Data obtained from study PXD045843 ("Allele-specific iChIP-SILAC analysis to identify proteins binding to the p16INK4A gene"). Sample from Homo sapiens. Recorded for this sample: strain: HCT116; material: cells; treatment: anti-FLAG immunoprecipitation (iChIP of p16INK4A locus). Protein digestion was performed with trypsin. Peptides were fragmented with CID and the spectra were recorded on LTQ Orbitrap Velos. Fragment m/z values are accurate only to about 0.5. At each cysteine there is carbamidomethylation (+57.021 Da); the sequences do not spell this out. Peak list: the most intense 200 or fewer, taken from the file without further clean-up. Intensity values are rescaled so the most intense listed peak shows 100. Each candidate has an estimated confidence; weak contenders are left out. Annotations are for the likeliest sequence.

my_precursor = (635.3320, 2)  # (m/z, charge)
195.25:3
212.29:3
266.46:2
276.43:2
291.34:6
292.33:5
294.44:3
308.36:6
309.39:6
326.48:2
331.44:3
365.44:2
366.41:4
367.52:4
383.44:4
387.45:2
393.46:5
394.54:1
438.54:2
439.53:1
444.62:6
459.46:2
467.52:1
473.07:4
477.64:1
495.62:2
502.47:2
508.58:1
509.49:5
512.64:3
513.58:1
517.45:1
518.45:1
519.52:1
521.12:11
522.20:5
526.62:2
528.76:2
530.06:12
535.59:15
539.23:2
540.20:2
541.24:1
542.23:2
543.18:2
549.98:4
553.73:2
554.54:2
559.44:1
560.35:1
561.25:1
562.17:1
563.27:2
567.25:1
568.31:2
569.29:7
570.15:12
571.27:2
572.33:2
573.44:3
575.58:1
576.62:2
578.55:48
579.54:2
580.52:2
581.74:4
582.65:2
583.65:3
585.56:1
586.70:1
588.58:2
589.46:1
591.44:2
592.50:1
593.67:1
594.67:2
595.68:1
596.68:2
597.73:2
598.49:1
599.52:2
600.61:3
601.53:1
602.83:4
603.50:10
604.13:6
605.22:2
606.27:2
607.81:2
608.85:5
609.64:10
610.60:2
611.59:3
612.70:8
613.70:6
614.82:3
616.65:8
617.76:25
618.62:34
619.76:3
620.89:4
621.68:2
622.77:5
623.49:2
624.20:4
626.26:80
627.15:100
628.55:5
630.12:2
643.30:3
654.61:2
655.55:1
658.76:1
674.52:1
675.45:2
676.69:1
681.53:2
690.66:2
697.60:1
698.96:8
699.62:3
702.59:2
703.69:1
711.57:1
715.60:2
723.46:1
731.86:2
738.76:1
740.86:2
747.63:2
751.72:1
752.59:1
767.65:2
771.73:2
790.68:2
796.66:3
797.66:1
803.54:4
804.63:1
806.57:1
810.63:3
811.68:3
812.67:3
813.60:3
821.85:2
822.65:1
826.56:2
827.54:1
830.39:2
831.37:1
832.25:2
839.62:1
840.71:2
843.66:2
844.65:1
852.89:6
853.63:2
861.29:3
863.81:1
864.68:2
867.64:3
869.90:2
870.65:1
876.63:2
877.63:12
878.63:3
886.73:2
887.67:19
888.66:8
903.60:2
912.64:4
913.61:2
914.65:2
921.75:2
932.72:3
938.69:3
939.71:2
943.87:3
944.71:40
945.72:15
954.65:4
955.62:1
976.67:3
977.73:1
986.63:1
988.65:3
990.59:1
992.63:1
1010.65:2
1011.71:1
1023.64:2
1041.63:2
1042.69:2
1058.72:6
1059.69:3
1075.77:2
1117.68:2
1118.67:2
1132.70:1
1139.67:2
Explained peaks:
b2-NH3	195.25
b2	212.29
b3-H2O	308.36
b4	383.44
y9-H2O^2+	521.12
y9^2+	530.06
y10^2+	578.55
y5-H2O	609.64
y5-H2O isotope	610.60
prec-H2O^2+	626.26
y6	790.68
y7	887.67
y7 isotope	888.66
b8	903.60
y8	944.71
y8 isotope	945.72
y9	1058.72
y9 isotope	1059.69
b10	1117.68
b10 isotope	1118.67
Top candidate: NPNGPYPYTLK[Label:13C(6)], very strong
Monoisotopic mass: 1268.6497 Da
Protein match: Heterogeneous nuclear ribonucleoprotein L (HNRNPL, P14866)